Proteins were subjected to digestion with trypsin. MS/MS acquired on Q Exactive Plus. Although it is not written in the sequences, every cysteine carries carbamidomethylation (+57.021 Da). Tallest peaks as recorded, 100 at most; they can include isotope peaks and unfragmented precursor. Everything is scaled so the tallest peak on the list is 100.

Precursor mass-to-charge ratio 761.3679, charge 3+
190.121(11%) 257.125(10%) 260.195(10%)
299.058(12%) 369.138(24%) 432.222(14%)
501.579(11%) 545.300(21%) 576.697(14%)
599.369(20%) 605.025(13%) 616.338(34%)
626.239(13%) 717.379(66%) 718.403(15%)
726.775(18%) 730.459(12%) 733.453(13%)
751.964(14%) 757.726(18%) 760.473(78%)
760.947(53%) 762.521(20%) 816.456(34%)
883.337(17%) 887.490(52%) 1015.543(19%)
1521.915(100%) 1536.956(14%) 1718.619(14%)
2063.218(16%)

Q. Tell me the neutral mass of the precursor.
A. Using (m/z − 1.00728) × 3, the mass is 2281.082 Da.

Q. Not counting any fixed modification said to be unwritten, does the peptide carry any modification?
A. Yes, it bears cyclisation to pyroglutamate on the N-terminus.

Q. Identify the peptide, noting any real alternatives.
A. (-17.03)-QEQQEQEAAELQAVTAIAEGR
How sure: 0.99

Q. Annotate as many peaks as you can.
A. 257.125 [internal-QQ], 369.138 [b_3], 432.222 [y_4], 545.300 [y_5], 616.338 [y_6], 626.239 [b_5], 717.379 [y_7], 816.456 [y_8], 883.337 [b_7], 887.490 [y_9], 1015.543 [y_10]